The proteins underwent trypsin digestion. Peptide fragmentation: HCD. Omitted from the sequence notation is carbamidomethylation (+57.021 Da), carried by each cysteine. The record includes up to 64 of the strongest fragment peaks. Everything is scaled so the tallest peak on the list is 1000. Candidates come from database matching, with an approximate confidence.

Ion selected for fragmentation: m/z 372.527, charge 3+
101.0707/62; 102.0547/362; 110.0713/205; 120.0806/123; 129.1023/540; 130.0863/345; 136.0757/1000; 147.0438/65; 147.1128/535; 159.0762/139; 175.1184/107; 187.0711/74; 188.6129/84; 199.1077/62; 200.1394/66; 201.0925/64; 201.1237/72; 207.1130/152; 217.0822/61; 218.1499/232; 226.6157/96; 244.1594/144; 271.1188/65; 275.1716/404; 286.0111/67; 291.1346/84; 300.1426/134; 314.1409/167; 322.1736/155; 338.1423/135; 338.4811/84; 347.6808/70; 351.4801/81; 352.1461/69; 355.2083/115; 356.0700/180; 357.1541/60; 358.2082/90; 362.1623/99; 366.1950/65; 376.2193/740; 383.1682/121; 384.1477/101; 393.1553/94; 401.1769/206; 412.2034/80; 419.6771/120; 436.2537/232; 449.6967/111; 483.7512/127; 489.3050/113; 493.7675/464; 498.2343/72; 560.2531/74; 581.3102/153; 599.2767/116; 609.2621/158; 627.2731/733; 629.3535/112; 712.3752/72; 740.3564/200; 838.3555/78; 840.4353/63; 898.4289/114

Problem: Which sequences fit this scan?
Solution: (ac)-SDRPELTGAK (prob. 0.99)

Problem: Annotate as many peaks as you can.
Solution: a1 102.0547 | y1-H2O 129.1023 | y1-NH3 130.0863 | y1 147.1128 | int TG 159.0762 | y4++ 188.6129 | y2-H2O 200.1394 | b3++ 201.0925 | y2-NH3 201.1237 | a2 217.0822 | y2 218.1499 | y3 275.1716 | b5++ 314.1409 | y4-H2O 358.2082 | y4 376.2193 | b3-H2O 383.1682 | b3-NH3 384.1477 | b3 401.1769 | b7-H2O++ 412.2034 | y8++ 436.2537 | y5 489.3050 | y9++ 493.7675 | b4 498.2343 | a5 599.2767 | b5-H2O 609.2621 | b5 627.2731 | b6 740.3564 | b8 898.4289

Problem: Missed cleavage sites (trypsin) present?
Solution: Zero.

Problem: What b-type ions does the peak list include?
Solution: b3, b4, b5, b6 and b8.